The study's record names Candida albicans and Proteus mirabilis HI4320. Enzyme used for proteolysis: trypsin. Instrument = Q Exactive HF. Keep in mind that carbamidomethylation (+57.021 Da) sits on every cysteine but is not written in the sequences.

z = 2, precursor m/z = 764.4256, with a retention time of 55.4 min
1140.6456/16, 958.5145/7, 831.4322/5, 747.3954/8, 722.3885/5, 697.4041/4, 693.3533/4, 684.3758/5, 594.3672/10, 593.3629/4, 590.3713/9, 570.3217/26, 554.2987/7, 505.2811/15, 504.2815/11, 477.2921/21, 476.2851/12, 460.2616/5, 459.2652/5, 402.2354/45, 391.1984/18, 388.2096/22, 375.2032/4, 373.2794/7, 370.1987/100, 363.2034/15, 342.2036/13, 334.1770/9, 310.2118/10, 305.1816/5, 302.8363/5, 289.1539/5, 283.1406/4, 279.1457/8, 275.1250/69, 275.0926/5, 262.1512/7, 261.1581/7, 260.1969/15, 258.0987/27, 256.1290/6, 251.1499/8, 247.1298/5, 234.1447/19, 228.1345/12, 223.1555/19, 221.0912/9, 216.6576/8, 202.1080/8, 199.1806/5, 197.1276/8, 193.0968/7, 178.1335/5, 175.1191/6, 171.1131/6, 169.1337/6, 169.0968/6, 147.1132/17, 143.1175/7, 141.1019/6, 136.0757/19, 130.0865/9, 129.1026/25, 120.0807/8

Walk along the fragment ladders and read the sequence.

The precursor at m/z 764.4256 with charge 2+ has a neutral mass of 1526.837 Da.

Reading the y ions from the C-terminus, with water plus a proton (19.018) as the start:
y1 147.1132: +128.0954 = K
y2 234.1447: +87.0315 = S
y3 305.1816: +71.0369 = A
y4 402.2354: +97.0538 = P
y6 570.3217: +168.0863 = a mass that would fit A + P
y7 684.3758: +114.0541 = N
y8 831.4322: +147.0564 = F
y ion 1140.6456: +309.2134 = a stretch that the mass alone does not identify
What is left from the last y ion to MH+: 387.20 = a stretch that the mass alone does not identify

b fragments, read from the N-terminus, starting with one proton (1.007):
b2 275.1250: +274.1177 = tentatively H + H
b3 388.2096: +113.0846 = L/I
b ion 697.4041: +309.1945 = a stretch that the mass alone does not identify
b ion 958.5145: +261.1104 = a mass that would fit F + N

From these steps alone: <gap 274.1177>L<gap 309.1945>FN<gap 168.0863>PASK. L is written for L/I.

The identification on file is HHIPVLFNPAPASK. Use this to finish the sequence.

274.1177 = HH (calculated 274.118)
309.1945 = PVL (calculated 309.205)
168.0863 = PA (calculated 168.090)
Peptide mass: 1526.836 Da (calculated).

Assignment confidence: 0.99
Fragment matches: 147.1132 y1 | 234.1447 y2 | 305.1816 y3 | 402.2354 y4 | 570.3217 y6 | 684.3758 y7 | 831.4322 y8 | 1140.6456 y11 | 275.1250 b2 | 388.2096 b3 | 697.4041 b6 | 958.5145 b8 | 129.1026 y1-H2O | 130.0865 y1-NH3 | 334.1770 y7-NH3++ | 370.1987 b3-H2O | 247.1298 a2 | 141.1019 internal PA-CO | 169.0968 internal PA | 169.1337 internal PV-CO | 197.1276 internal PV | 223.1555 internal HI-CO | 251.1499 internal HI | 256.1290 internal PAS | 261.1581 internal LF | 283.1406 internal NPA | 310.2118 internal IPV | 375.2032 internal LFN | 120.0807 immonium F